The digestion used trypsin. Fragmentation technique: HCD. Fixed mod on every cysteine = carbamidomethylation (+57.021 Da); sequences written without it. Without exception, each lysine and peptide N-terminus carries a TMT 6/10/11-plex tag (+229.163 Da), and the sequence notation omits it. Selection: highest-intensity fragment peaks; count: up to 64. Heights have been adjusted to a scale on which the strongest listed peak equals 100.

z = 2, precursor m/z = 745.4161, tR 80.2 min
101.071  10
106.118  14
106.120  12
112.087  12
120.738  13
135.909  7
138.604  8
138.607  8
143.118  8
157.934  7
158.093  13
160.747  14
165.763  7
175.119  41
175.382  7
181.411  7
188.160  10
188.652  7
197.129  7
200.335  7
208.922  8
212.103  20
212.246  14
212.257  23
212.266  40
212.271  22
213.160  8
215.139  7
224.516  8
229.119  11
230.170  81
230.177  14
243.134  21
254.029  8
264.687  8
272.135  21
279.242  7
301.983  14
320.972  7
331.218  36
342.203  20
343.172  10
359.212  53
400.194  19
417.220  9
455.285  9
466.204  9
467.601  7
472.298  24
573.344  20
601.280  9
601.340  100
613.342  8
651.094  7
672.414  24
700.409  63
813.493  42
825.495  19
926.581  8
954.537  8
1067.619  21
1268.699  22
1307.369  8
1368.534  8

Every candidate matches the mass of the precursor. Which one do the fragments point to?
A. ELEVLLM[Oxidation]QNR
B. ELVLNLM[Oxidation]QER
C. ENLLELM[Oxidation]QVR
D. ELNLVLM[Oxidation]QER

A
Matched b and y ions by option: 8 for A, 3 for B, 2 for C and 3 for D.

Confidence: confident, 99%
Explained peaks: 601.34 b3, 230.17 intact tag, 700.41 b4, 359.21 b1, 813.49 b5, 175.12 y1, 331.22 a1, 472.30 b2, 672.41 a4, 1067.62 y9-64, 272.14 y2-17, 342.20 internal LEV, 573.34 a3, 825.50 y7-64, 400.19 y3-17, 158.09 y1-17, 112.09 imm R-17, 101.07 imm Q, 455.29 internal LEVL, 417.22 y3, 926.58 b6, 613.34 y5-64, 954.54 y8-64